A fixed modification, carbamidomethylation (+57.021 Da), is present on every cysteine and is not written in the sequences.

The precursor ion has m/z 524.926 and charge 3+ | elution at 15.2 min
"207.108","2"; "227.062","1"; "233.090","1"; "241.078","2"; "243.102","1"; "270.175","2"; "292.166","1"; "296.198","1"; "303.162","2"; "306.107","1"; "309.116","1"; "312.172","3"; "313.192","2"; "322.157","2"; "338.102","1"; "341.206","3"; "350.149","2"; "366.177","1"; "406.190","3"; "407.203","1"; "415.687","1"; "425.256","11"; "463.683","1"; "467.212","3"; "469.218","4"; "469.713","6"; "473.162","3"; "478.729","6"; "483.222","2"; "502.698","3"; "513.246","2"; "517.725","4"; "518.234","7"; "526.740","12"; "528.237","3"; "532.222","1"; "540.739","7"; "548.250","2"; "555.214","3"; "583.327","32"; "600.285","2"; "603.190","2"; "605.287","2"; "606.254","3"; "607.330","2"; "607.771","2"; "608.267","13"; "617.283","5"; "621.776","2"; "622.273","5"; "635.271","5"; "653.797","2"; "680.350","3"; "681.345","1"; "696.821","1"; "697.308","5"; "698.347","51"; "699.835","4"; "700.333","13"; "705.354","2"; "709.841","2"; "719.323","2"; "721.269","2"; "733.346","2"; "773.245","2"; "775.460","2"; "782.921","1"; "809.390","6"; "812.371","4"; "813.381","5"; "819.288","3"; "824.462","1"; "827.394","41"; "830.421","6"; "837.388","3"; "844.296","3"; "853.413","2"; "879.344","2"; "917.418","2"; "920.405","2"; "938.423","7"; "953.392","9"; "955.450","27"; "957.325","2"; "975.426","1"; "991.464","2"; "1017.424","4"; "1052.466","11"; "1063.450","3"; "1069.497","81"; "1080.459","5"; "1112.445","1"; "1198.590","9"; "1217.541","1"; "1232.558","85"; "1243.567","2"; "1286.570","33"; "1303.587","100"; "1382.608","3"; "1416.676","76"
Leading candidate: GVIAYNQEDGTIHR, probability 0.99
PTMs: none
Formula: C67H105N21O23
Theoretical neutral mass: 1571.7692 Da
Intensity explained: 76%
Protein match: Succinate dehydrogenase [ubiquinone] flavoprotein subunit, mitochondrial (PDIGIT_LOCUS4577, A0A9W4XH75)
Residues: 301-314
Measured neutral mass: 1571.756 Da
Order not fixed by the main ion series: G1-V2, G10-T11
Ion assignments:
- 312.172: y2
- 425.256: y3
- 583.327: y5
- 292.166: y5++
- 698.347: y6
- 827.394: y7
- 955.450: y8
- 1069.497: y9
- 1232.558: y10
- 1303.587: y11
- 1416.676: y12
- 270.175: b3
- 699.835: b13++
- 680.350: y6-H2O
- 809.390: y7-H2O
- 938.423: y8-NH3
- 469.218: y8-H2O++
- 469.713: y8-NH3++
- 1052.466: y9-NH3
- 526.740: y9-NH3++
- 607.771: y10-H2O++
- 608.267: y10-NH3++
- 1286.570: y11-NH3
- 700.333: y12-NH3++
- 1243.567: b12-H2O

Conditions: The material is from Periconia digitata. Experimental condition: strain: Y3 (CNCM I-4278); material: mycelium. Proteins were cut into peptides with trypsin. Instrument of acquisition: timsTOF Pro.